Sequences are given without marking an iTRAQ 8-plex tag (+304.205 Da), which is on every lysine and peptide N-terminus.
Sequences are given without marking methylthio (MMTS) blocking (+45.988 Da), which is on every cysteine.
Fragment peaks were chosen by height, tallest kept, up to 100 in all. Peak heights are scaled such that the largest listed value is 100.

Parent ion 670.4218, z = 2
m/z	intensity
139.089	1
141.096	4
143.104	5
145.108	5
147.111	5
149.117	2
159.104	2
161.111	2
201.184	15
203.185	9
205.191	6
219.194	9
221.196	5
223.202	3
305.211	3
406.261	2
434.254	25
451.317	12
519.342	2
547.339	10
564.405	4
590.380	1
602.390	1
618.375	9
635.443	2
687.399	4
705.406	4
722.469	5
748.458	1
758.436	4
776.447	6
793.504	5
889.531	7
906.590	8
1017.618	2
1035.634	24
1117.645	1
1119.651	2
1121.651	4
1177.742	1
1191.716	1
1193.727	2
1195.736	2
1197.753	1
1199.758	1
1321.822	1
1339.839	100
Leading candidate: ELASALK
Reliability: near certain, 98%
Elemental formula: C46[13C]14H106N14[15N]2O17; Mass error: -3.1 ppm; Backbone bonds with an ion: 6 of 6; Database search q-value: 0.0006; Precursor neutral mass: 1338.829 Da; Order taken from the database: none
What each peak is: whole tag = 305.211, a1 = 406.261, b1 = 434.254, y1 = 451.317, a2 = 519.342, b2 = 547.339, y2 = 564.405, a3 = 590.380, b3 = 618.375, y3 = 635.443, b4-H2O = 687.399, b4 = 705.406, y4 = 722.469, b5-H2O = 758.436, b5 = 776.447, y5 = 793.504, b6 = 889.531, y6 = 906.590, precursor = 1339.839

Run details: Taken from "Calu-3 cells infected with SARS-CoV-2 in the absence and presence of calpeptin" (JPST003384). The sample comes from Homo sapiens. Sample conditions: strain: Calu-3; material: cells. Digest: trypsin. Mass spectrometer: TripleTOF 5600.